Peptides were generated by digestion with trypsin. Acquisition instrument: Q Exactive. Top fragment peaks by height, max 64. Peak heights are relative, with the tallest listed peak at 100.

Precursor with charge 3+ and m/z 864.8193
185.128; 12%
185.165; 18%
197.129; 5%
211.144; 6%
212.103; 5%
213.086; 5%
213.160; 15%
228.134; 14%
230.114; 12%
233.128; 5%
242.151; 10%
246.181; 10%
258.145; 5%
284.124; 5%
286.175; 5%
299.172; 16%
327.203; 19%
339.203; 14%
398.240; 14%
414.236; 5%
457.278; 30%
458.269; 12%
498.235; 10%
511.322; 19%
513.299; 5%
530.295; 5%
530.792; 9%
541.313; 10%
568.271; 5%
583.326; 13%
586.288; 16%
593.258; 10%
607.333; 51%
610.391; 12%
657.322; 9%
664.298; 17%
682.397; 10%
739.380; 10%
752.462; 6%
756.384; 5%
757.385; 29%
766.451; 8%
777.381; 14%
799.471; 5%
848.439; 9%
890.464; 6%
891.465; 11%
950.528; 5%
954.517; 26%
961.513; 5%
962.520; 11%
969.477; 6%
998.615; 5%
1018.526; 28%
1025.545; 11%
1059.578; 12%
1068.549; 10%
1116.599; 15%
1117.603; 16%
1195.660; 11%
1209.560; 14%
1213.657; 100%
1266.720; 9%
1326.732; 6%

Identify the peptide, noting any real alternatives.
LVNLAVAASELGGALPGPYTQLPNVK 99%

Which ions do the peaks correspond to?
{"246.181": "y2", "457.278": "y4", "799.471": "y7", "962.520": "y8", "1059.578": "y9", "530.295": "y9++", "1116.599": "y10", "1213.657": "y11", "607.333": "y11++", "1326.732": "y12", "213.160": "b2", "327.203": "b3", "511.322": "b5", "610.391": "b6", "752.462": "b8", "1195.660": "b13", "1266.720": "b14", "1068.549": "y22-NH3++", "950.528": "b10-H2O", "185.165": "a2", "185.128": "int(LA)", "211.144": "int(LP)", "212.103": "int(PN)", "228.134": "int(NL)", "230.114": "int(TQ)", "242.151": "int(QL)", "299.172": "int(NLA)", "339.203": "int(QLP)", "398.240": "int(VNLA)", "1117.603": "y10 iso1"}

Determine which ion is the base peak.
The ion y11 accounts for m/z 1213.657: the last 11 residues (PGPYTQLPNVK), charge 1+.

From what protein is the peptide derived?
Fungal lipase-type domain-containing protein (MXAN_3434, Q1D6U2), residues 307 to 332.

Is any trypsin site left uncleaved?
None present.

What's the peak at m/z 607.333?
m/z 607.333 represents y11++, namely the last 11 residues (PGPYTQLPNVK), charge 2+.